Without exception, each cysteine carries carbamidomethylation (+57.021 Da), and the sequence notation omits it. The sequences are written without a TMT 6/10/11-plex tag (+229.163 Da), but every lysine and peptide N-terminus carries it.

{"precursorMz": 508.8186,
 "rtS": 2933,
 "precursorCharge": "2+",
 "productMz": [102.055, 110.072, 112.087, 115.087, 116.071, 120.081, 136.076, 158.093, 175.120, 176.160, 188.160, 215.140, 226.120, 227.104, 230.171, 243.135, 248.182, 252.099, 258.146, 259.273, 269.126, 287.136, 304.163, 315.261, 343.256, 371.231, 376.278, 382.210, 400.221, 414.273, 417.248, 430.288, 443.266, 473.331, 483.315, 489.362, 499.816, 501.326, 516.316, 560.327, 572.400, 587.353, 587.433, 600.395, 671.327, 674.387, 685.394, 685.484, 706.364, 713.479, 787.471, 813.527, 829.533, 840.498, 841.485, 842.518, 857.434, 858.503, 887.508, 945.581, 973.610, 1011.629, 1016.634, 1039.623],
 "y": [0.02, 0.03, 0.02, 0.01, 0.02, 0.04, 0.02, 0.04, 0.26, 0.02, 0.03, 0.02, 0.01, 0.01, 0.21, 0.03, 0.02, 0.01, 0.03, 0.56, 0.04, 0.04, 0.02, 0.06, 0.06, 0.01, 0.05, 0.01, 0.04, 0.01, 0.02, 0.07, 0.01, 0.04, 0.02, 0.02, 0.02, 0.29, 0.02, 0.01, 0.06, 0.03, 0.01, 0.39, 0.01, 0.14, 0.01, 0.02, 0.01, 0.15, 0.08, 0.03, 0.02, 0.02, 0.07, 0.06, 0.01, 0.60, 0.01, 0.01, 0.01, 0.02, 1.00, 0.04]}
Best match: LSAVLER (secure, 99%)
Formula: C42[13C]4H82N11[15N]O13; Calculated mass: 1015.6229 Da; Bond coverage: 6 of 6; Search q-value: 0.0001; Source protein: 2-oxoglutarate dehydrogenase E1 component (odhA, P23129); Observed mass: 1015.623 Da; Residues whose order the peaks leave open: none
Ion assignments:
ion	m/z
E immonium	102.055
R-NH3 immonium	112.087
y1-NH3	158.093
y1	175.120
tag ion	230.171
int(SAV)	258.146
y2-NH3	287.136
y2	304.163
a1	315.261
b1	343.256
int(SAVL)	371.231
y3-NH3	400.221
y3	417.248
b2	430.288
a3	473.331
b3-H2O	483.315
p-H2O(2+)	499.816
b3	501.326
y4	516.316
a4	572.400
y5	587.353
b4	600.395
y6	674.387
a5	685.484
b5	713.479
b6	842.518
p	1016.634

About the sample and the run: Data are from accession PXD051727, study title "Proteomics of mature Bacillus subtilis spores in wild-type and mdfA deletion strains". Taxon: Bacillus subtilis PY79. Conditions of this sample: strain: PY79; material: mature spores; extract: high pH reversed-phase peptide fraction; fraction: 4. The proteins underwent trypsin digestion. MS/MS acquired on Orbitrap Fusion.